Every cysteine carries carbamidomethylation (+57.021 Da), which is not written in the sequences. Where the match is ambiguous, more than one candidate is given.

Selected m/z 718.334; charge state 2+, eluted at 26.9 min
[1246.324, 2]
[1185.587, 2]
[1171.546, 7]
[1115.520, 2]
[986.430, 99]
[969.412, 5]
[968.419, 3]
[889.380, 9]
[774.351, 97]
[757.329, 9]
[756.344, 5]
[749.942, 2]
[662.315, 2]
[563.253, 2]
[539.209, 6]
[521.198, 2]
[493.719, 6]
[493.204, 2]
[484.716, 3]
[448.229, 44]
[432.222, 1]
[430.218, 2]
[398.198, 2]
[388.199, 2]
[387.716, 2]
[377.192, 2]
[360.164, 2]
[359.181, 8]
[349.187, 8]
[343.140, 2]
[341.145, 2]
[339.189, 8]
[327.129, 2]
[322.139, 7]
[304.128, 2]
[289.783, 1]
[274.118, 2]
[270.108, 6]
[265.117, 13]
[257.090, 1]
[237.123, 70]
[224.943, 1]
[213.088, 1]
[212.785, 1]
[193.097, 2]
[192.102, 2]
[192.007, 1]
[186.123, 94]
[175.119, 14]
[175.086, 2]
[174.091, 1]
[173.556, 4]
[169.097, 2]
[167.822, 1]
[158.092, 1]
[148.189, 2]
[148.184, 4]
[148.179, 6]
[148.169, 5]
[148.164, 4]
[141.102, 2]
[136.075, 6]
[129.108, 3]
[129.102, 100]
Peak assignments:
mz,ion
136.075,Imm-Y
158.092,y1-NH3
175.119,y1
186.123,int(GK)
213.088,int(PD)
237.123,a2
265.117,b2
270.108,int(PDG)
274.118,int(AW[+15.9949])
304.128,b3-H2O
322.139,b3
327.129,int(DGPG)
341.145,int(PGDA)
349.187,int(YGK)
359.181,y2-H2O
360.164,y2-NH3
377.192,y2
430.218,y3-H2O
432.222,b4-H2O
448.229,y3
484.716,y9-H2O++
493.719,y9++
539.209,int(PDGPGD)
563.253,y4
662.315,b6
756.344,y7-H2O
757.329,y7-NH3
774.351,y7
889.380,y8
968.419,y9-H2O
969.412,y9-NH3
986.430,y9
1171.546,y11
Candidate: TYGKPDGPGDAW[+15.9949]R (90%)
Mods: oxidation on W12; Formula: C63H90N18O21; Bond coverage: 9 of 12; Source protein: Kinesin-like protein KIF1C (KIF1C, O43896); Residues: 785-797; Neutral mass: 1434.653 Da; Order not fixed by the main ion series: T1-Y2, G7-G9

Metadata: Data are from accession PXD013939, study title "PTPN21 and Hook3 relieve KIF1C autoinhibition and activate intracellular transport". Sample species: Homo sapiens. Crosslinking mass spectrometry of purified recombinant human KIF1C-GFP to probe intramolecular autoinhibitory contacts between motor domain and stalk. KIF1C was crosslinked alone at physiological salt, alone at high salt, or together with the PTPN21 FERM domain, using BS3 or EDC crosslinkers. Recorded for this sample: material: purified recombinant KIF1C-GFP with PTPN21 FERM domain; treatment: PTPN21 FERM domain; salt: 150 mM NaCl. Peptides were generated by digestion with trypsin. Instrument | Orbitrap Fusion.